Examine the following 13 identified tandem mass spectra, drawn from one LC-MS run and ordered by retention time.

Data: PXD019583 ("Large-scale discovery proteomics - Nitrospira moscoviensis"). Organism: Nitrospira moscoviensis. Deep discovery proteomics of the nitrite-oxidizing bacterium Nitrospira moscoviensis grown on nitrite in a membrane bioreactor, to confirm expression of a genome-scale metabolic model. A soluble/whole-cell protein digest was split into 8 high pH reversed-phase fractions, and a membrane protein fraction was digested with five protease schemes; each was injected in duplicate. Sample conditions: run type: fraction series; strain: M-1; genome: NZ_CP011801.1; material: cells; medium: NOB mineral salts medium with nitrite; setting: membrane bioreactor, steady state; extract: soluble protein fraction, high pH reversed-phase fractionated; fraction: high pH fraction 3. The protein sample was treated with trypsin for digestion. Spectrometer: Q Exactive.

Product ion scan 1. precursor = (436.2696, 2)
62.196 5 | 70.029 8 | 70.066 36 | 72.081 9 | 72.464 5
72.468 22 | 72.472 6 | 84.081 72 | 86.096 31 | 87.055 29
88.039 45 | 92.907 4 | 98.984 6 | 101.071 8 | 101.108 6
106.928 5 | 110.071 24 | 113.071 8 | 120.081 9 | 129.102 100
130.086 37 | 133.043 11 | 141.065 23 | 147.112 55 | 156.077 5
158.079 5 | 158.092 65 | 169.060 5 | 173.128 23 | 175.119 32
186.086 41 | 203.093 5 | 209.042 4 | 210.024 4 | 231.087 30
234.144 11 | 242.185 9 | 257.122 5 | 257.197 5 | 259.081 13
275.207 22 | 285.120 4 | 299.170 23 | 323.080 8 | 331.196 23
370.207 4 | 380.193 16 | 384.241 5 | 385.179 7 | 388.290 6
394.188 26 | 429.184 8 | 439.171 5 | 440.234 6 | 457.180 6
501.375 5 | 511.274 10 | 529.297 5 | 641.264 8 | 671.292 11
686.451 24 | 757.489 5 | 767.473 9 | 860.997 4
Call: NAGQLIKK
Confidence: confident, 99%
Could also be: none close
Theoretical neutral mass: 870.5287 Da; Precursor mass error: -4.6 ppm; Matched intensity: 51%; Bonds covered: 6 of 7; Order not fixed by the main ion series: G3-Q4
Ions assigned:
129.102,y1-H2O+
84.081,imm K-NH3
158.092,a2+
147.112,y1+
186.086,b2+
130.086,y1-NH3+
86.096,imm L/I
87.055,a1+
686.451,y6+
299.170,GQL internal
275.207,y2+
101.071,imm Q
101.108,imm K
388.290,y3+
257.197,y2-H2O+
257.122,AGQ internal
757.489,y7+
501.375,y4+
169.060,b2-NH3+
370.207,AGQL internal

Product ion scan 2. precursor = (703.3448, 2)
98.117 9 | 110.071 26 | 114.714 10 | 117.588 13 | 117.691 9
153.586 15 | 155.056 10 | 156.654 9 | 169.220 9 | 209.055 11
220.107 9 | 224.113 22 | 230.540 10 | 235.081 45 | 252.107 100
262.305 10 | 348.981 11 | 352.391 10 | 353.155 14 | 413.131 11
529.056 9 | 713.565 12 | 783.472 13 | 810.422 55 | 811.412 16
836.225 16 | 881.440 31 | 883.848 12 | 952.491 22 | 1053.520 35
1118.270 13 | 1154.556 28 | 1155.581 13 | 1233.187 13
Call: NHTTAAPSGSLHGR
Confidence: fairly confident, 90%
Could also be: none close
Theoretical neutral mass: 1404.6858 Da; Precursor mass error: -7.7 ppm; Matched intensity: 44%; Bonds covered: 4 of 13; Order not fixed by the main ion series: N1-H2, P7-R14
Ions assigned:
252.107,b2+
810.422,y8+
235.081,b2-NH3+
110.071,imm H
224.113,a2+
952.491,y10+
353.155,b3+

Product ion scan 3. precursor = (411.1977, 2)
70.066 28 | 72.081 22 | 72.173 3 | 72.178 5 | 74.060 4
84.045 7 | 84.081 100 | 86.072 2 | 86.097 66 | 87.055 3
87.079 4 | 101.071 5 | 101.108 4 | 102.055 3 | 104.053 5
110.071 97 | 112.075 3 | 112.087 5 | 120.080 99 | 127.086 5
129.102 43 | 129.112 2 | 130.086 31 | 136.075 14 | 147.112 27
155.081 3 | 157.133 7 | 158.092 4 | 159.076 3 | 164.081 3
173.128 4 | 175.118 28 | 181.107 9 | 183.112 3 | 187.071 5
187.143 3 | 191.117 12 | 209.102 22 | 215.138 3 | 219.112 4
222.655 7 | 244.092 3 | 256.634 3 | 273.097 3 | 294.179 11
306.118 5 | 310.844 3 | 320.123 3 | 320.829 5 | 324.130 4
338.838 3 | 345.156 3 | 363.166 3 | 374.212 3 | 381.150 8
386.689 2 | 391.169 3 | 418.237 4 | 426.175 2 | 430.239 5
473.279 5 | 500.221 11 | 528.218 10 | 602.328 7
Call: HADGFFK
Confidence: confident, 98%
Could also be: none close
Theoretical neutral mass: 820.3868 Da; Precursor mass error: -7.2 ppm; Matched intensity: 59%; Bonds covered: 5 of 6; Order not fixed by the main ion series: H1-A2
Ions assigned:
84.081,imm K-NH3
120.080,imm F
110.071,imm H
129.102,y1-H2O+
130.086,y1-NH3+
147.112,y1+
209.102,b2+
500.221,a5+
294.179,y2+
528.218,b5+
181.107,a2+
381.150,b4+
306.118,b3-H2O+
101.108,imm K
324.130,b3+
320.123,DGF internal
244.092,ADG internal

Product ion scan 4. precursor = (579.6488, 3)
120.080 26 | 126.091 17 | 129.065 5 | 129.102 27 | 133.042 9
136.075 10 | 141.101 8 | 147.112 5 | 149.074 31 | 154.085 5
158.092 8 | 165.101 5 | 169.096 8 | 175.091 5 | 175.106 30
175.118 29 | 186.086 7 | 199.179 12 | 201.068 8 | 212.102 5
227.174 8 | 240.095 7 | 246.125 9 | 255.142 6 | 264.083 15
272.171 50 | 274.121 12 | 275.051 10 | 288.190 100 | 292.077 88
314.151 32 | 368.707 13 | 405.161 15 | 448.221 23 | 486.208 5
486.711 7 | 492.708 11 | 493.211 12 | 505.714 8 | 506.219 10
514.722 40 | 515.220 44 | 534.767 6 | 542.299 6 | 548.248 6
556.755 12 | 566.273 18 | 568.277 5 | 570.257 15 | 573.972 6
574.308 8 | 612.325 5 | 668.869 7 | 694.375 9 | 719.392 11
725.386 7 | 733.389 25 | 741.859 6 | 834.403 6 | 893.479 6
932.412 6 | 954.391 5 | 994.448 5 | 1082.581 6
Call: RTLTSERPAPNLEPR
Confidence: fairly confident, 90%
Could also be: none close
Theoretical neutral mass: 1735.9329 Da; Precursor mass error: -4.8 ppm; Matched intensity: 16%; Bonds covered: 6 of 14; Order not fixed by the main ion series: R1-R7, P8-A9, P10-N11
Ions assigned:
272.171,y2+
175.118,y1+
733.389,b13++
158.092,y1-NH3+
574.308,p-NH3+++ 13C
725.386,y6+
668.869,b12++
255.142,y2-NH3+
893.479,y8+
573.972,p-NH3+++
612.325,b11++

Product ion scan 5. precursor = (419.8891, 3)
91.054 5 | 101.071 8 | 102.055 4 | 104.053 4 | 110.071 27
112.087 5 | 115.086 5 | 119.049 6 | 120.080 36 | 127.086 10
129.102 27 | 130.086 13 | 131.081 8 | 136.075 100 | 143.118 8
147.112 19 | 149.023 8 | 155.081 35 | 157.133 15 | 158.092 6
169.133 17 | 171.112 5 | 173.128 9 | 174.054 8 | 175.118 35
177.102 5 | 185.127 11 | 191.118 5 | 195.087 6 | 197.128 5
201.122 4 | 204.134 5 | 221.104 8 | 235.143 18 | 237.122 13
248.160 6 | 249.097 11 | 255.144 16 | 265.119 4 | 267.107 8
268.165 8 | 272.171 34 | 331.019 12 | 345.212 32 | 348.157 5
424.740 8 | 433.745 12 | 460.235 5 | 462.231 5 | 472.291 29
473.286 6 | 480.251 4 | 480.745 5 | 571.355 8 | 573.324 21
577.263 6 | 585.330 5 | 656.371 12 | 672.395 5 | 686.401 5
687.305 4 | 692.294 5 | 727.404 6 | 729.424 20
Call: YVEHGTVSIPR
Confidence: confident, 99%
Could also be: none close
Theoretical neutral mass: 1256.6513 Da; Precursor mass error: -4.7 ppm; Matched intensity: 45%; Bonds covered: 6 of 10; Order not fixed by the main ion series: Y1-E3, G5-T6, S8-I9
Ions assigned:
136.075,imm Y
175.118,y1+
272.171,y2+
472.291,y4+
110.071,imm H
729.424,y7+
235.143,a2+
255.144,y2-NH3+
433.745,y8++
249.097,EH-H2O internal
173.128,TV-CO internal
267.107,EH internal
424.740,y8-H2O++
571.355,y5+
195.087,HG internal
158.092,y1-NH3+
112.087,imm R-NH3
687.305,b6+
102.055,imm E
201.122,TV internal

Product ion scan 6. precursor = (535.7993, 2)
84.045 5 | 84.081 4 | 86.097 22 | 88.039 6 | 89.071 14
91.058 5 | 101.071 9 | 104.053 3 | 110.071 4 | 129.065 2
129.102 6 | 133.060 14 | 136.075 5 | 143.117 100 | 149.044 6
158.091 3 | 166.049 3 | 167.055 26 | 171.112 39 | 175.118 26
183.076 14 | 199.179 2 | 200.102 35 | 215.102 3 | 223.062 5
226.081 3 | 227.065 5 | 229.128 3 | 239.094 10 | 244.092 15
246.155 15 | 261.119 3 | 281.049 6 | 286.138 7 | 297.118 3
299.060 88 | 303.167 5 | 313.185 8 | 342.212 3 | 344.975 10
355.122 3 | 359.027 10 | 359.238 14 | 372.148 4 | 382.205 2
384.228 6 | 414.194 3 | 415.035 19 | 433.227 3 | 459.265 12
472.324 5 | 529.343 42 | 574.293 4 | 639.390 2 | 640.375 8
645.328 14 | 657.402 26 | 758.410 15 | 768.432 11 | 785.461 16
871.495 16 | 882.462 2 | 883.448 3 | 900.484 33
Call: AVDQQGLLAR
Confidence: confident, 99%
Could also be: none close
Theoretical neutral mass: 1069.5880 Da; Precursor mass error: -3.7 ppm; Matched intensity: 51%; Bonds covered: 8 of 9; Order not fixed by the main ion series: A1-V2
Ions assigned:
143.117,a2+
529.343,y5+
171.112,b2+
900.484,y8+
657.402,y6+
175.118,y1+
86.097,imm L/I
785.461,y7+
244.092,DQ internal
246.155,y2+
359.238,y3+
768.432,y7-NH3+
101.071,imm Q
640.375,y6-NH3+
286.138,b3+
88.039,imm D
84.045,imm Q-NH3
472.324,y4+
372.148,DQQ internal
215.102,VD internal
158.091,y1-NH3+
229.128,y2-NH3+
342.212,y3-NH3+
414.194,b4+

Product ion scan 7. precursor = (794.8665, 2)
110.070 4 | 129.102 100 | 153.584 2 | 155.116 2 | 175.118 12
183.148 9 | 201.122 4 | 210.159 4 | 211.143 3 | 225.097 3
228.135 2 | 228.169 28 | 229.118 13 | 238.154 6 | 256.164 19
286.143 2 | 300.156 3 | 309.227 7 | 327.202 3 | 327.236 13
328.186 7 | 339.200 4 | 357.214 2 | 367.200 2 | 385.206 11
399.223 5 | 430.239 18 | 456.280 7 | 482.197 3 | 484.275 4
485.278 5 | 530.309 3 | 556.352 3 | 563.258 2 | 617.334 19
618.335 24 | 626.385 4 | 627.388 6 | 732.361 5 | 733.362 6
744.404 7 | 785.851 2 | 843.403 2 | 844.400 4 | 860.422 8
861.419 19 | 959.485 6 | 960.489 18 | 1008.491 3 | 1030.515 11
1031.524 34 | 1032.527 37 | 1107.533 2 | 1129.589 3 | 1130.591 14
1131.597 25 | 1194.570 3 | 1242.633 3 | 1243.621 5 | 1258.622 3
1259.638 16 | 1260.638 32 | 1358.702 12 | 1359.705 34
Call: AADHSVAASFSDPSAR
Confidence: fairly confident, 90%
Could also be: none close
Theoretical neutral mass: 1587.7277 Da; Precursor mass error: -5.9 ppm; Matched intensity: 6%; Bonds covered: 4 of 15; Order not fixed by the main ion series: A1-H4, V6-D12, P13-A15
Ions assigned:
430.239,y4+
175.118,y1+
110.070,imm H
482.197,b5+
1194.570,y12+
563.258,b6-H2O+
1107.533,y11+

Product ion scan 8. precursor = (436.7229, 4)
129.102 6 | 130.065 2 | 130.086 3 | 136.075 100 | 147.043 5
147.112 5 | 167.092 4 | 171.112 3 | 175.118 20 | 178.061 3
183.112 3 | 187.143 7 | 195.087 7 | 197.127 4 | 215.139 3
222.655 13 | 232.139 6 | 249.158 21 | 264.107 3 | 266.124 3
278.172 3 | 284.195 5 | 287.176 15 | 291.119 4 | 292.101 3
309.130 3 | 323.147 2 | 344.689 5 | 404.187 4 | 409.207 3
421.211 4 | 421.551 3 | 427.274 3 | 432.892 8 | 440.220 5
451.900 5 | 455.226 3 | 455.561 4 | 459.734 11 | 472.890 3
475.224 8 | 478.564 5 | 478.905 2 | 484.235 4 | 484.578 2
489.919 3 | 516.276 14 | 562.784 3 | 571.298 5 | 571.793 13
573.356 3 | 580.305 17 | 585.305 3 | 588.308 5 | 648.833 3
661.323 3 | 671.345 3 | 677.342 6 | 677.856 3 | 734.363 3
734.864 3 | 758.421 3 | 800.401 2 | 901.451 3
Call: YLNGHQLTEDEIRR
Confidence: confident, 99%
Could also be: none close
Theoretical neutral mass: 1742.8700 Da; Precursor mass error: -4.3 ppm; Matched intensity: 72%; Bonds covered: 11 of 13; Order not fixed by the main ion series: Y1-L2, I12-R13
Ions assigned:
136.075,imm Y
249.158,a2+
175.118,y1+
580.305,y9++
287.176,y4++
516.276,y8++
571.793,y9-NH3++
222.655,y3++
459.734,y7++
432.892,y10+++
187.143,LT-CO internal
195.087,GH internal
677.342,y11++
344.689,y5++
571.298,y9-H2O++
451.900,y11+++
197.127,LT-H2O internal
167.092,GH-CO internal
266.124,HQ internal
455.226,b8-H2O++
309.130,NGH internal
734.864,y12++ 13C
648.833,y10++
278.172,y4-H2O++
409.207,y6++
734.363,y12++
671.345,y5-NH3+
215.139,LT internal
427.274,y3-NH3+
323.147,GHQ internal

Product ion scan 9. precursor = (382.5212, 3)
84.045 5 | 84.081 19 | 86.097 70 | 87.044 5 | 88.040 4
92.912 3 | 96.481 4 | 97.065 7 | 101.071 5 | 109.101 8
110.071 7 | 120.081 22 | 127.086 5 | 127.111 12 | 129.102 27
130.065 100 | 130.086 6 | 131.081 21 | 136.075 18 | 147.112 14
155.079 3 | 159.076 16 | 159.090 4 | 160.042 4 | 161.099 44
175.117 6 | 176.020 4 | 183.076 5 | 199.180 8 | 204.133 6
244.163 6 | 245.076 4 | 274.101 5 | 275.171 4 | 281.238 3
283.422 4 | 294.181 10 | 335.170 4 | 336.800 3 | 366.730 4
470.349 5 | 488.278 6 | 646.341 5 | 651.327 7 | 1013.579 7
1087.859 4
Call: SADPWTNVAGK
Confidence: confident, 99%
Could also be: none close
Theoretical neutral mass: 1144.5513 Da; Precursor mass error: -8.3 ppm; Matched intensity: 24%; Bonds covered: 6 of 10; Order not fixed by the main ion series: S1-A2, P4-T6, N7-V8
Ions assigned:
129.102,y1-H2O+
131.081,a2+
84.081,imm K-NH3
159.076,b2+
147.112,y1+
488.278,y5+
130.086,y1-NH3+
204.133,y2+
274.101,b3+
275.171,y3+
159.090,imm W
88.040,imm D

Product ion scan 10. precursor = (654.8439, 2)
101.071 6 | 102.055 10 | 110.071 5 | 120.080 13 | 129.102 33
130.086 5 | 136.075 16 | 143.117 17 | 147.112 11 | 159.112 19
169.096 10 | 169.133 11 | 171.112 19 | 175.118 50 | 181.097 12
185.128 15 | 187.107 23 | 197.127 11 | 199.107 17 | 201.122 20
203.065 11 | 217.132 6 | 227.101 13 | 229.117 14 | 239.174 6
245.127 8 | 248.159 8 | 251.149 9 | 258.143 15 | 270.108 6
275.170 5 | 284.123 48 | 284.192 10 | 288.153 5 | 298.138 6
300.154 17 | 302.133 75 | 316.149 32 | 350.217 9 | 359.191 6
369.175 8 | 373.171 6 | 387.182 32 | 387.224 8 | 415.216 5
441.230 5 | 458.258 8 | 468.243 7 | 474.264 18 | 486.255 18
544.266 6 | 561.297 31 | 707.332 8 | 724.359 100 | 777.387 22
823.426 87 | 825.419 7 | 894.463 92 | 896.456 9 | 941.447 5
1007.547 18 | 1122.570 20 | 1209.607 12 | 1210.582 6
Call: VSDLAVYSGLER
Confidence: confident, 99%
Could also be: none close
Theoretical neutral mass: 1307.6721 Da; Precursor mass error: +0.9 ppm; Matched intensity: 76%; Bonds covered: 9 of 11; Order not fixed by the main ion series: G9-E11
Ions assigned:
724.359,y6+
894.463,y8+
823.426,y7+
302.133,b3+
175.118,y1+
284.123,b3-H2O+
316.149,SDL internal
387.182,SDLA internal
561.297,y5+
187.107,b2+
1122.570,y10+
201.122,DL-CO internal
171.112,AV internal
159.112,a2+
1007.547,y9+
474.264,y4+
486.255,b5+
143.117,AV-CO internal
300.154,DLA internal
136.075,imm Y
185.128,LA internal
258.143,SGL internal
229.117,DL internal
1209.607,y11+
203.065,SD internal
169.096,b2-H2O+
102.055,imm E
387.224,a4+
707.332,y6-NH3+
458.258,a5+
468.243,b5-H2O+
298.138,SDL-H2O internal
544.266,y5-NH3+
415.216,b4+

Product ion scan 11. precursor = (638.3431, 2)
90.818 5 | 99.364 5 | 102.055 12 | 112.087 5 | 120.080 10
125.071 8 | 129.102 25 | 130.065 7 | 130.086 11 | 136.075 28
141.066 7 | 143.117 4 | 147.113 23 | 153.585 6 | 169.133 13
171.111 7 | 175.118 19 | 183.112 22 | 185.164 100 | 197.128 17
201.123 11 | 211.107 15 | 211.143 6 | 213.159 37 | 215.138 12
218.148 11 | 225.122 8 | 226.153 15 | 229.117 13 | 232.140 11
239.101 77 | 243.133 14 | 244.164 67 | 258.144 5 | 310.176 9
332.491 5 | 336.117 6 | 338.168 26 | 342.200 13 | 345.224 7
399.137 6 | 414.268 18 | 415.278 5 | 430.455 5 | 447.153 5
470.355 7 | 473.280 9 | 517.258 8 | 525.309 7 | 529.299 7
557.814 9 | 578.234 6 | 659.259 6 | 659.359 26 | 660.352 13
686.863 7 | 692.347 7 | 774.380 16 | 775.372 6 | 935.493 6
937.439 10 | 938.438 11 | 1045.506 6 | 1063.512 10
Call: LVELEYDGLPK
Confidence: confident, 99%
Could also be: none close
Theoretical neutral mass: 1274.6758 Da; Precursor mass error: -3.3 ppm; Matched intensity: 44%; Bonds covered: 6 of 10; Order not fixed by the main ion series: L1-V2, L4-Y6, G8-L9
Ions assigned:
185.164,a2+
244.164,y2+
213.159,b2+
136.075,imm Y
338.168,y6-NH3++
129.102,y1-H2O+
147.113,y1+
414.268,y4+
226.153,y2-H2O+
342.200,b3+
102.055,imm E
130.086,y1-NH3+
1063.512,y9+
529.299,y5+
336.117,YDG internal
1045.506,y9-H2O+

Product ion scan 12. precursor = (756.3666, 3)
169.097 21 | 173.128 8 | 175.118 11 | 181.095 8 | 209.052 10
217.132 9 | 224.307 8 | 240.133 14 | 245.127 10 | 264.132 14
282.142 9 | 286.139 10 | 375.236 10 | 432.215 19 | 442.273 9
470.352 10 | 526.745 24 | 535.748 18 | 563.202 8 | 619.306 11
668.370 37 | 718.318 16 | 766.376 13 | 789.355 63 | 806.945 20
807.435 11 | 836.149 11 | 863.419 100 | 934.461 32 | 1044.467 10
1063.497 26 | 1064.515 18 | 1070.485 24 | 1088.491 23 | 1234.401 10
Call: QTYRGEAPTTVEAPFEDVTR
Confidence: fairly confident, 90%
Could also be: none close
Theoretical neutral mass: 2266.0866 Da; Precursor mass error: -3.8 ppm; Matched intensity: 56%; Bonds covered: 7 of 19; Order not fixed by the main ion series: Q1-V11, E16-D17, V18-T19
Ions assigned:
863.419,y7+
789.355,b7-NH3+
934.461,y8+
1063.497,y9+
1088.491,b10-NH3+
169.097,AP internal
432.215,y7++
718.318,b6-NH3+
766.376,y6+
619.306,y5+
175.118,y1+
375.236,y3+
245.127,PF internal
217.132,PF-CO internal

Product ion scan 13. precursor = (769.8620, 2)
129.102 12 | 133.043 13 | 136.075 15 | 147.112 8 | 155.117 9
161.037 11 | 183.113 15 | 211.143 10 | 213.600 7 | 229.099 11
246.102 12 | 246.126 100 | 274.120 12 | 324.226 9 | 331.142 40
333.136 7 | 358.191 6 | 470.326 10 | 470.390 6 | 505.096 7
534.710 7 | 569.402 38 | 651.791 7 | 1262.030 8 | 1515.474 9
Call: C[Carbamidomethyl]LGYDMDDPLIVK
Confidence: fairly confident, 90%
Could also be: none close
Theoretical neutral mass: 1537.7157 Da; Precursor mass error: -4.0 ppm; Matched intensity: 66%; Bonds covered: 4 of 12; Order not fixed by the main ion series: C1-L2, Y4-D8, P9-V12
Ions assigned:
246.126,a2+
331.142,b3+
569.402,y5+
136.075,imm Y
133.043,a1+
274.120,b2+
129.102,y1-H2O+
211.143,PL internal
324.226,PLI internal
147.112,y1+